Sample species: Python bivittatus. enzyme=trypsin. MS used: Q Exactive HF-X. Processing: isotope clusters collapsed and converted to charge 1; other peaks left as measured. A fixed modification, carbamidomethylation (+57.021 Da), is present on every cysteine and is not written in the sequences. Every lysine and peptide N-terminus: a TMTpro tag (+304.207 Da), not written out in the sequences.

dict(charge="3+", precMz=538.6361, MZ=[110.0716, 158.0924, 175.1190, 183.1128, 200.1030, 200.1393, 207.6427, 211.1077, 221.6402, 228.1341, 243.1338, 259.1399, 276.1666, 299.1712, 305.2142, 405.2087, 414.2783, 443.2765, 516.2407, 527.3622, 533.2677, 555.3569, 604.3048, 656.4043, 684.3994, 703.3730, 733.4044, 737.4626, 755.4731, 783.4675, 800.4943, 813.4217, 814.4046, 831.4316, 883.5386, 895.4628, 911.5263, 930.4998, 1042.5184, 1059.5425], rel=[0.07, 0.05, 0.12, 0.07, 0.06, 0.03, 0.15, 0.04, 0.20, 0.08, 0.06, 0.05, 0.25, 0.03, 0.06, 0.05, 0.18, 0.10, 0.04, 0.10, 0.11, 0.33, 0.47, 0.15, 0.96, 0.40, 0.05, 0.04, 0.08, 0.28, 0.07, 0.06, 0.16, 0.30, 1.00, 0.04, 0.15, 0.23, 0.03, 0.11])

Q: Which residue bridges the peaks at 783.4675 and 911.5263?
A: The gap comes to 128.0588. The residue that fits is glutamine (Q), residue mass 128.0586.

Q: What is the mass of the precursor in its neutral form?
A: It is 1612.886 Da, since (m/z − 1.00728) × 3 gives that value.

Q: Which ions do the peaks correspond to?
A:
- 175.12: y1
- 276.17: y2
- 405.21: y3
- 533.27: y4
- 604.30: y5
- 703.37: y6
- 831.43: y7
- 930.50: y8
- 1059.54: y9
- 221.64: b1²⁺
- 555.36: b2
- 684.40: b3
- 783.47: b4
- 911.53: b5
- 158.09: y1-NH3
- 259.14: y2-NH3
- 516.24: y4-NH3
- 813.42: y7-H2O
- 814.40: y7-NH3
- 1042.52: y9-NH3
- 414.28: a1
- 527.36: a2
- 656.40: a3
- 755.47: a4
- 200.10: int(AQ)
- 200.14: int(VQ-CO)
- 228.13: int(VQ)
- 243.13: int(IE)
- 299.17: int(QVA)
- 110.07: H immonium
- 305.21: tag ion

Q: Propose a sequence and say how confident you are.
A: HIEVQVAQETR (prob. 99%)

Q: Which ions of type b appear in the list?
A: b1, b2, b3, b4 and b5.

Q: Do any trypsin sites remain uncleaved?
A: Zero.

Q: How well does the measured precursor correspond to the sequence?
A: Error +0.4 ppm vs. calculated m/z 538.6359.